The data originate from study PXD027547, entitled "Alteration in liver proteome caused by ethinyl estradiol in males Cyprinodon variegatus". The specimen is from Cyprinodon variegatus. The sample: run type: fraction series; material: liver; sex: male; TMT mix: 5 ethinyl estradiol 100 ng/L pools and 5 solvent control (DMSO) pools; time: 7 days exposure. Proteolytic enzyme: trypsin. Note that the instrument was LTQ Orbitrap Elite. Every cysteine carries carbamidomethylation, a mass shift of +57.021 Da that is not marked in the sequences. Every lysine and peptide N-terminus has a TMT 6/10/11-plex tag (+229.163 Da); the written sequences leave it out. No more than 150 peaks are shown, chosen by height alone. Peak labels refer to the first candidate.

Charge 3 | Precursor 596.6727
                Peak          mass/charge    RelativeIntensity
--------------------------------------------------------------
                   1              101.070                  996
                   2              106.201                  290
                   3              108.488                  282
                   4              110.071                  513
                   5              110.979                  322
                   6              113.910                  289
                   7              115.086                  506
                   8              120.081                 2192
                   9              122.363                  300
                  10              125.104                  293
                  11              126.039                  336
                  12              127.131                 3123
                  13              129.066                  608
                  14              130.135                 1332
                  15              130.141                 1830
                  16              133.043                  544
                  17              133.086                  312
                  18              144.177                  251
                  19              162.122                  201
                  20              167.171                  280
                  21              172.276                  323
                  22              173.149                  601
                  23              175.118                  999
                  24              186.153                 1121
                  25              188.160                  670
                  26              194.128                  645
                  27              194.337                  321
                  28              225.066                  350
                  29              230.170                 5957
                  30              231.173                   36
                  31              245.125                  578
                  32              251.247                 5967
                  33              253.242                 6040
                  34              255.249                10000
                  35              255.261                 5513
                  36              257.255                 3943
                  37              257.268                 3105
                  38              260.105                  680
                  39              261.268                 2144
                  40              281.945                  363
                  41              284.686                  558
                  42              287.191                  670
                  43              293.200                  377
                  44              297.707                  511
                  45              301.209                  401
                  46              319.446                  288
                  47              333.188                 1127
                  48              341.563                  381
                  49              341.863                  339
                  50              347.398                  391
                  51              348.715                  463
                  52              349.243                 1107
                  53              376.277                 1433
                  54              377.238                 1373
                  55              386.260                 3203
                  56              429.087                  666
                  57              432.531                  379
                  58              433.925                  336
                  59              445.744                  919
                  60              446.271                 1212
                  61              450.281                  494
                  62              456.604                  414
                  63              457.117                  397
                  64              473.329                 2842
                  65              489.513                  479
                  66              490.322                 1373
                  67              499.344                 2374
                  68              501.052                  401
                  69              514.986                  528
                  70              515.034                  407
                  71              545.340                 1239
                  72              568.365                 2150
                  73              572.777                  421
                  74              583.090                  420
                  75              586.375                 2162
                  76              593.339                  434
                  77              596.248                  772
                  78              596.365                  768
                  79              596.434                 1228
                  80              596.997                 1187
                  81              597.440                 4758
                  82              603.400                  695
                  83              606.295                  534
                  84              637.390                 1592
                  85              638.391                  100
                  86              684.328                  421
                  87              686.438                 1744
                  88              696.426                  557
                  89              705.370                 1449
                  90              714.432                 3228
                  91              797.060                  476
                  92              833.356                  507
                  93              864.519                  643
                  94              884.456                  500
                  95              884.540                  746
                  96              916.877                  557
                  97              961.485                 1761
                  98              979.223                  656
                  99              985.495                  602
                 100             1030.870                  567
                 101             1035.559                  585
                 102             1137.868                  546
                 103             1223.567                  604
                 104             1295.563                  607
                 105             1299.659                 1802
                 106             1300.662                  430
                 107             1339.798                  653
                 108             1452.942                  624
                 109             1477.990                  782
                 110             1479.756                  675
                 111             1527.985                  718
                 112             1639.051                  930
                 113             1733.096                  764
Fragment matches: 175.12 -> y(1) +R | 333.19 -> y(3) +AS | 446.27 -> y(4) +I | 545.34 -> y(5) +V | 705.37 -> y(6) +C | 961.49 -> y(9) +GAQ | 287.19 -> b(1) +G | 386.26 -> b(2) +V | 499.34 -> b(3) +L | 586.38 -> b(4) +S | 714.43 -> b(5) +Q | 884.54 -> b(7) +LG | 245.13 -> y(2)-17 | 568.37 -> b(4)-18 | 696.43 -> b(5)-18 | 686.44 -> a(5) | 101.07 -> Imm-Q | 133.04 -> Imm-C(cam) | 230.17 -> intact tag | 127.13 -> tag reporter | 130.14 -> tag reporter | 130.14 -> tag reporter | 231.17 -> intact tag isotope
Best candidate: GVLSQLGAQCVIASR 0.99
Modifications: only the fixed ones
Precursor mass error: +2.0 ppm
Backbone bonds with an ion: 12 of 14
Protein's organism: Cyprinodon variegatus
Observed mass: 1786.996 Da
Specificity: one end was not made by the enzyme
Residues the ladder does not order: A8-Q9, A13-S14